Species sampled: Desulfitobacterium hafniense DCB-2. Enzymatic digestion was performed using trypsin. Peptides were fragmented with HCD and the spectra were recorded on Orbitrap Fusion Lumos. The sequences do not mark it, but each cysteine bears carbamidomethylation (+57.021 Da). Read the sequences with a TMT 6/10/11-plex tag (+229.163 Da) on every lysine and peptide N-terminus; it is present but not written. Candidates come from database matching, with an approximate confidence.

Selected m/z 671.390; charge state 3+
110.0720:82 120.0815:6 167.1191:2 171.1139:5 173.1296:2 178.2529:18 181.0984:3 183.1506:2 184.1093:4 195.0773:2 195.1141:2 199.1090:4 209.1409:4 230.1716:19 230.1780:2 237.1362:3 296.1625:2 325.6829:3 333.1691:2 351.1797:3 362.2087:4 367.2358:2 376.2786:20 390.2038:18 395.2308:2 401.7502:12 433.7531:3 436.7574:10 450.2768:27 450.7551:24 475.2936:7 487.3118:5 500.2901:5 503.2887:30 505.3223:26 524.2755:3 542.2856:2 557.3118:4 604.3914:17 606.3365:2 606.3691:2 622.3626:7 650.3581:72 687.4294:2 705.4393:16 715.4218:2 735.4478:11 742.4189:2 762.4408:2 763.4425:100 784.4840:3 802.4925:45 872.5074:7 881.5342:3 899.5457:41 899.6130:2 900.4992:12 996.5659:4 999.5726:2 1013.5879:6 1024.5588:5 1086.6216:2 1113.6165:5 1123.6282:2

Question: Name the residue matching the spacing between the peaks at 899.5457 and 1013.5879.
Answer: Gap of 114.0422 observed, consistent with residue mass 114.0429 for asparagine (N).

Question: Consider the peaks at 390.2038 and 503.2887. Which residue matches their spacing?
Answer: Between the peaks lies a gap of 113.0849, matching leucine or isoleucine (L/I), for which the residue mass is 113.0841.

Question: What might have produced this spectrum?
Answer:
  CIFLHVNPPTVEK	99%

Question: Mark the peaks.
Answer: [(376.2786, "y1"), (505.3223, "y2"), (604.3914, "y3"), (705.4393, "y4"), (802.4925, "y5"), (401.7502, "y5++"), (899.5457, "y6"), (450.2768, "y6++"), (1013.5879, "y7"), (390.2038, "b1"), (503.2887, "b2"), (650.3581, "b3"), (763.4425, "b4"), (900.4992, "b5"), (450.7551, "b5++"), (999.5726, "b6"), (500.2901, "b6++"), (1113.6165, "b7"), (557.3118, "b7++"), (487.3118, "y2-H2O"), (687.4294, "y4-H2O"), (784.4840, "y5-H2O"), (881.5342, "y6-H2O"), (996.5659, "y7-NH3"), (362.2087, "a1"), (475.2936, "a2"), (622.3626, "a3"), (735.4478, "a4"), (872.5074, "a5"), (167.1191, "int. PP-CO"), (171.1139, "int. PT-CO"), (181.0984, "int. PT-H2O"), (195.1141, "int. PP"), (199.1090, "int. PT"), (209.1409, "int. HV-CO"), (237.1362, "int. HV"), (296.1625, "int. PPT"), (351.1797, "int. HVN"), (395.2308, "int. PPTV"), (524.2755, "int. PPTVE"), (110.0720, "imm. H"), (120.0815, "imm. F"), (230.1716, "whole tag")]

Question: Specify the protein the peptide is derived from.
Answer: ATPase associated with various cellular activities AAA_5 (Dhaf_4082, B8FT75), residues 187 to 199.